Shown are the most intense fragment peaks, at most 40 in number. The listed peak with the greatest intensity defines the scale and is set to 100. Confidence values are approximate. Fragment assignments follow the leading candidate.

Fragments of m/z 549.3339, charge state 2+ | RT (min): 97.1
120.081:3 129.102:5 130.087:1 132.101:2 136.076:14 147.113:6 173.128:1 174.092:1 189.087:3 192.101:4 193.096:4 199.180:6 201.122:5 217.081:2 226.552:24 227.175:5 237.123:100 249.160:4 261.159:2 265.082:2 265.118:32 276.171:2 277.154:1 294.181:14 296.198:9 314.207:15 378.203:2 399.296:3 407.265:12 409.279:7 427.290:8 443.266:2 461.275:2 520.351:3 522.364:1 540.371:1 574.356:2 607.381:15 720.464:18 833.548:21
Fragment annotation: 147.11: y1+ | 294.18: y2+ | 407.27: y3+ | 520.35: y4+ | 720.46: y6+ | 277.15: b2+ | 378.20: b3+ | 129.10: y1-H2O+ | 130.09: y1-NH3+ | 276.17: y2-H2O+ | 249.16: a2+ | 296.20: internal-SIL-H2O | 314.21: internal-SIL | 427.29: internal-SILI | 120.08: imm. F | 136.08: imm. Y
Match: YITSILIFK
Posterior probability: 98%
Other candidates: n/a
Modifications: none
Elemental formula: C55H88N10O13
Calculated mass: 1096.6532 Da
Bond coverage: 6 of 8
Protein: Solute-binding protein family 3/N-terminal domain-containing protein (CBS1_06935, A0ABX5QSQ2)
Residues: 271-279
Organism: Fervidobacterium changbaicum
Observed mass: 1096.653 Da

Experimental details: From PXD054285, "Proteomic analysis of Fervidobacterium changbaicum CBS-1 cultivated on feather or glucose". Biological source: Fervidobacterium changbaicum. The sample: strain: CBS-1; genome: CP026721. Digestion: trypsin. Instrument for these spectra: Orbitrap Exploris 480.